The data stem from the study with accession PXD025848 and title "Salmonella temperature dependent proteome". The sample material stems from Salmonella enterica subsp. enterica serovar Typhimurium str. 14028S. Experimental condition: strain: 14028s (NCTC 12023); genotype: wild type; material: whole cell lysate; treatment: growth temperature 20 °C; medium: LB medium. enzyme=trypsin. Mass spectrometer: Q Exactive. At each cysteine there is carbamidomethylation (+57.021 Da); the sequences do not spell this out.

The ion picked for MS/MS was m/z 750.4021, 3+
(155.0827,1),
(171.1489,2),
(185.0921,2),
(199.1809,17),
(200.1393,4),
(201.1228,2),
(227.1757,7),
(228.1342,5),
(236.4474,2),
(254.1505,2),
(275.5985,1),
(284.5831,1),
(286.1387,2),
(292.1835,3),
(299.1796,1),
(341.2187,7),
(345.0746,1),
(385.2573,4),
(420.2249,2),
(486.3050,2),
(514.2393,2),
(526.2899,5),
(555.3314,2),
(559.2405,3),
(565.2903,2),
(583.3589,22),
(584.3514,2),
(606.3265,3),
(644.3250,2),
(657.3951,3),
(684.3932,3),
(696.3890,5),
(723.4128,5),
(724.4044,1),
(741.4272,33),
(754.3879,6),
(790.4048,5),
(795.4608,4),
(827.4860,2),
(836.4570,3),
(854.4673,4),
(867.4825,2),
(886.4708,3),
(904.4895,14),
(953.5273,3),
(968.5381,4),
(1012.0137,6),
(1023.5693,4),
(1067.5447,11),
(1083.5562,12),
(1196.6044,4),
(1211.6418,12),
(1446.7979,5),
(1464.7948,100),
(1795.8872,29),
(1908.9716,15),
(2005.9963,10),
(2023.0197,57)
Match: LINLTDDPGVKDTLSFLMTR
Conf.: 99%
Alternative assignments: none
Chemical formula: C99H165N25O32S
Mass error: +3.2 ppm
Matched intensity: 65%
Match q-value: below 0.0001
Neutral mass: 2248.184 Da
Fragment annotation: y13 at 1464.7948; y18 at 2023.0197; y16 at 1795.8872; a2 at 199.1809; y17 at 1908.9716; y10 at 1211.6418; y9 at 1083.5562; y18-NH3 at 2005.9963; b3 at 341.2187; b2 at 227.1757; y18(2+) at 1012.0137; y6 at 754.3879; y13-H2O at 1446.7979; int. IN at 228.1342; y14(2+) at 790.4048; int. IN-CO at 200.1393; y8 at 968.5381; y10(2+) at 606.3265; int. PGV at 254.1505; y7 at 867.4825; int. LS at 201.1228; int. PG at 155.0827
Probable second peptide in the scan: ASPSLLDGIVVEYYGTPTPLR, 3+, precursor 750.07. Ions: y3 at 385.2573; y4 at 486.3050; y5 at 583.3589; y7 at 741.4272; b9 at 854.4673; y8 at 904.4895; b10 at 953.5273